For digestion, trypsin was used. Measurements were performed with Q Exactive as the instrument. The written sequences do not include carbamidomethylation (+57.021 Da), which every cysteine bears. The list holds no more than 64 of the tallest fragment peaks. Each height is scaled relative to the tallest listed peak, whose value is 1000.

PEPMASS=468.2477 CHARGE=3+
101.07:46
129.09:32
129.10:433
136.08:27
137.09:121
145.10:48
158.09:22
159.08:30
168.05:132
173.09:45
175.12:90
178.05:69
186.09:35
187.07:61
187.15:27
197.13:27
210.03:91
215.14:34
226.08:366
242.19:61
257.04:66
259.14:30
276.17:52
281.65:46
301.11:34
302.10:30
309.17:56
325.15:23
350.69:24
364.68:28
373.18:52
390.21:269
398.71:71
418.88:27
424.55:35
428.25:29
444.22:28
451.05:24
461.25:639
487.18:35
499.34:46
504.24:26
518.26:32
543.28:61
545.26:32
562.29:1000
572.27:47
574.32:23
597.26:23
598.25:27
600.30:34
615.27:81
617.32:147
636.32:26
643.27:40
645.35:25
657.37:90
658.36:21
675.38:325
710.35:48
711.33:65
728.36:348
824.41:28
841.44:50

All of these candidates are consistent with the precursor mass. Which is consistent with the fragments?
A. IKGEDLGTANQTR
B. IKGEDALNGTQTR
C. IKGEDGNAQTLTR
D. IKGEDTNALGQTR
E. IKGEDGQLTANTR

Final answer: E, IKGEDGQLTANTR. Looking at matched b and y ions, we get 6 for A, 8 for B, 6 for C, 6 for D and 14 for E.

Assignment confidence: very strong
Peak annotations:
| m/z | ion |
|---|---|
| 175.12 | y1 |
| 276.17 | y2 |
| 390.21 | y3 |
| 461.25 | y4 |
| 562.29 | y5 |
| 281.65 | y5++ |
| 675.38 | y6 |
| 242.19 | b2 |
| 428.25 | b4 |
| 543.28 | b5 |
| 600.30 | b6 |
| 728.36 | b7 |
| 364.68 | b7++ |
| 841.44 | b8 |
| 158.09 | y1-NH3 |
| 259.14 | y2-NH3 |
| 373.18 | y3-NH3 |
| 444.22 | y4-NH3 |
| 545.26 | y5-NH3 |
| 657.37 | y6-H2O |
| 572.27 | y11-H2O++ |
| 636.32 | y12-H2O++ |
| 710.35 | b7-H2O |
| 711.33 | b7-NH3 |
| 824.41 | b8-NH3 |
| 145.10 | internal TA-CO |
| 173.09 | internal TA |
| 186.09 | internal GQ |
| 187.07 | internal GE |
| 197.13 | internal LT-H2O |
| 215.14 | internal LT |
| 301.11 | internal DGQ |
| 302.10 | internal GED |